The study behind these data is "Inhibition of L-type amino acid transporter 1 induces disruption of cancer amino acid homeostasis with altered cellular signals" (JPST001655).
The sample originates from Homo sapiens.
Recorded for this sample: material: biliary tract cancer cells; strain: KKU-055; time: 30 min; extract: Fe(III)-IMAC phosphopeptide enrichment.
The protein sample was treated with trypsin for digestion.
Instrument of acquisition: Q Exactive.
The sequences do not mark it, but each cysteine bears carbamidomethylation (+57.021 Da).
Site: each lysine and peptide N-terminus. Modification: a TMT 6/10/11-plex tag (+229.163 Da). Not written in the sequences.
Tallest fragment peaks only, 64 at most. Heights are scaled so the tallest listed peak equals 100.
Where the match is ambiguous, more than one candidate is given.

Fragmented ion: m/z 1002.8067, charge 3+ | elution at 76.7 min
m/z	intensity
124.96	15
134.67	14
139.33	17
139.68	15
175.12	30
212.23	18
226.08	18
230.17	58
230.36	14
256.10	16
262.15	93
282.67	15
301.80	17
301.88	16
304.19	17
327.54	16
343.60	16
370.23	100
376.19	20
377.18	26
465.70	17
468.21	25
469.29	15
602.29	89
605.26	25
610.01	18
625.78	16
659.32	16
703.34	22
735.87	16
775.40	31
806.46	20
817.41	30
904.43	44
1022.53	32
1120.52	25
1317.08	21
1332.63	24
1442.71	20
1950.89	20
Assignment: AS[Phospho]PPIETDLQNQACQEVLTPENSR
Confidence in the match: 90%
Could also be: none found
Mods: phosphorylation on S2; Formula: C119[13C]4H202N34[15N]O48PS; Calculated monoisotopic mass: 3005.4004 Da; Error: -0.7 ppm; Matched intensity: 57%; Protein's organism: Homo sapiens; Observed mass: 3005.398 Da; Stretches of unproven order: A1-S2, P3-I5, T7-D8, L9-A13, C14-L18, P20-E21
Fragment ions:
124.96	15	none
134.67	14	none
139.33	17	none
139.68	15	none
175.12	30	y1
212.23	18	none
226.08	18	none
230.17	58	intact tag
230.36	14	none
256.10	16	none
262.15	93	y2
282.67	15	none
301.80	17	none
301.88	16	none
304.19	17	none
327.54	16	none
343.60	16	none
370.23	100	b2-H3PO4
376.19	20	y3
377.18	26	none
465.70	17	none
468.21	25	b2
469.29	15	none
602.29	89	y5
605.26	25	none
610.01	18	none
625.78	16	none
659.32	16	none
703.34	22	y6
735.87	16	none
775.40	31	b5
806.46	20	b6-H3PO4
817.41	30	none
904.43	44	b6
1022.53	32	b8-H3PO4
1120.52	25	b8
1317.08	21	none
1332.63	24	y11
1442.71	20	none
1950.89	20	none